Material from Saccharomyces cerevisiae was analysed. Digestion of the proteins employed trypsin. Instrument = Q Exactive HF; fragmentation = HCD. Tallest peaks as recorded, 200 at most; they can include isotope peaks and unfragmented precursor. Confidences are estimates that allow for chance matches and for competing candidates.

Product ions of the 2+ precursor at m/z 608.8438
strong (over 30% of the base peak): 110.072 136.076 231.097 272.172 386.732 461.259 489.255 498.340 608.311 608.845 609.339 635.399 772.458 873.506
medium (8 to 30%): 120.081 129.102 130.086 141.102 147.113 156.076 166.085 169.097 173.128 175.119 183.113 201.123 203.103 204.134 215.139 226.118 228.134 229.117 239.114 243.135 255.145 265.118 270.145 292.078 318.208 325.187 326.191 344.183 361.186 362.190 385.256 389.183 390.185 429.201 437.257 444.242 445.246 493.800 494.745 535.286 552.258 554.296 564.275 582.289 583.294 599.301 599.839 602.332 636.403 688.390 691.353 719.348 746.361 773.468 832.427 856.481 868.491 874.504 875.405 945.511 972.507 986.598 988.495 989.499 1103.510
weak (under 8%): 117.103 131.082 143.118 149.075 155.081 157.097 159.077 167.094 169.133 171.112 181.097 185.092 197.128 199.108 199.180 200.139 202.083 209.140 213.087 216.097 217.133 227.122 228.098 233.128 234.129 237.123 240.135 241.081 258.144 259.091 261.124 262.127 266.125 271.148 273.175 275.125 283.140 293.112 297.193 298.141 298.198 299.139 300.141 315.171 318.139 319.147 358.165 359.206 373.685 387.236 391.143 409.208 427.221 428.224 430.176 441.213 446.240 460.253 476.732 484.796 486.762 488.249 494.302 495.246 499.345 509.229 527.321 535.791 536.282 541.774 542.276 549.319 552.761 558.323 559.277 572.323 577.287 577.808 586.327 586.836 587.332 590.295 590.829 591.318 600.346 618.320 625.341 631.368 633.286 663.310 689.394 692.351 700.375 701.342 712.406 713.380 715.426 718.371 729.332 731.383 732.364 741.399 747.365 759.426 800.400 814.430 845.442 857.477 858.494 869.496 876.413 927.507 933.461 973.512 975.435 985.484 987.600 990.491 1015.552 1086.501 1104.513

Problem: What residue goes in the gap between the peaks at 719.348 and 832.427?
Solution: They sit 113.079 apart, and that matches leucine or isoleucine (L/I) (residue mass 113.084).

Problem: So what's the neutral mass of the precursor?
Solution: Computed: 1215.673 Da. Method: (m/z − 1.00728) × 2.

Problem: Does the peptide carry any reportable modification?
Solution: None.

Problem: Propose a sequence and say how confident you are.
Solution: TELTHHLLPR
Certainty: secure

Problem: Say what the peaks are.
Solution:
- 110.07: imm. H
- 175.12: y1
- 197.13: internal LT-H2O
- 203.10: a2
- 213.09: b2-H2O
- 215.14: internal LT
- 231.10: b2
- 239.11: internal TH
- 243.14: internal EL
- 255.15: y2-NH3
- 272.17: y2
- 273.18: y2+i
- 275.13: internal HH
- 318.21: y5^2
- 344.18: b3
- 385.26: y3
- 386.73: y6^2
- 387.24: y6^2+i
- 427.22: b4-H2O
- 437.26: y7^2
- 484.80: y8-H2O^2
- 489.26: internal LTHH
- 493.80: y8^2
- 494.30: y8^2+i
- 498.34: y4
- 499.35: y4+i
- 549.32: y9-H2O^2
- 554.30: a5
- 558.32: y9^2
- 564.28: b5-H2O
- 582.29: b5
- 599.84: precursor-H2O^2
- 600.35: precursor-H2O^2+i
- 608.85: precursor^2
- 635.40: y5
- 636.40: y5+i
- 691.35: a6
- 692.35: a6+i
- 701.34: b6-H2O
- 719.35: b6
- 772.46: y6
- 773.47: y6+i
- 814.43: b7-H2O
- 832.43: b7
- 856.48: y7-NH3
- 857.48: y7-NH3+i
- 873.51: y7
- 874.50: y7+i
- 927.51: b8-H2O
- 945.51: b8
- 986.60: y8
- 987.60: y8+i

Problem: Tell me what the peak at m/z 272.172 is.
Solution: It is y2 at m/z 272.172: the last 2 residues (PR), charge 1+.

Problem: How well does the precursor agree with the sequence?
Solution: A theoretical m/z of 608.8435 puts the error at +0.5 ppm.